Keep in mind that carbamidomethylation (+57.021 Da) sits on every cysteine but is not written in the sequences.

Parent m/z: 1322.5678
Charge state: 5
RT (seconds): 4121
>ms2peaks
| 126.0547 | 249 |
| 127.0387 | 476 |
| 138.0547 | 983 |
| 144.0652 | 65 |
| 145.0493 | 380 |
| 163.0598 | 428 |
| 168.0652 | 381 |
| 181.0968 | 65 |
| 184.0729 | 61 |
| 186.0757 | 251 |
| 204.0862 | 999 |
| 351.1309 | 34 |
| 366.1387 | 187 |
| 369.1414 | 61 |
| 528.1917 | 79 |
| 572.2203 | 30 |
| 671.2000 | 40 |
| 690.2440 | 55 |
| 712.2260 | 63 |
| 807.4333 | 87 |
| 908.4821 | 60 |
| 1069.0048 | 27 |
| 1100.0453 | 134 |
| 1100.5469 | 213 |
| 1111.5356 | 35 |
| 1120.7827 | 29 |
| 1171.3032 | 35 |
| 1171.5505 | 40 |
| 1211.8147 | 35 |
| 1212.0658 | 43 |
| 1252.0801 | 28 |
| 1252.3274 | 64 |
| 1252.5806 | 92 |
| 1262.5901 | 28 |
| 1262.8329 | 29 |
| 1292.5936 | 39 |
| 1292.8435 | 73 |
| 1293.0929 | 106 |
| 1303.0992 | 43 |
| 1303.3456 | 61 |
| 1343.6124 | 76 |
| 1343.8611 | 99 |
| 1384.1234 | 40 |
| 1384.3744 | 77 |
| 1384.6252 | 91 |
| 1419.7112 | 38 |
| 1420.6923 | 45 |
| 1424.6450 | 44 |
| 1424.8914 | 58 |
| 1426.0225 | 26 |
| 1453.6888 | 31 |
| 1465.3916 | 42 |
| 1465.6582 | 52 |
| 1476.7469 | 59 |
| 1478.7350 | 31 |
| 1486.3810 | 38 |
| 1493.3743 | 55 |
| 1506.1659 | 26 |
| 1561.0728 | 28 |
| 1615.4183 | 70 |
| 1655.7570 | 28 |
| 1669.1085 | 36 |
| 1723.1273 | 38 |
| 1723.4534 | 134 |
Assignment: unknown
Neutral mass: 6607.803 Da

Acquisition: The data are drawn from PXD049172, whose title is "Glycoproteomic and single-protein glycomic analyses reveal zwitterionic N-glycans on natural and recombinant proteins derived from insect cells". Species listed for the study: Spodoptera frugiperda and Trichoplusia ni. Proteins were digested with trypsin. Note that the instrument was Orbitrap Exploris 480.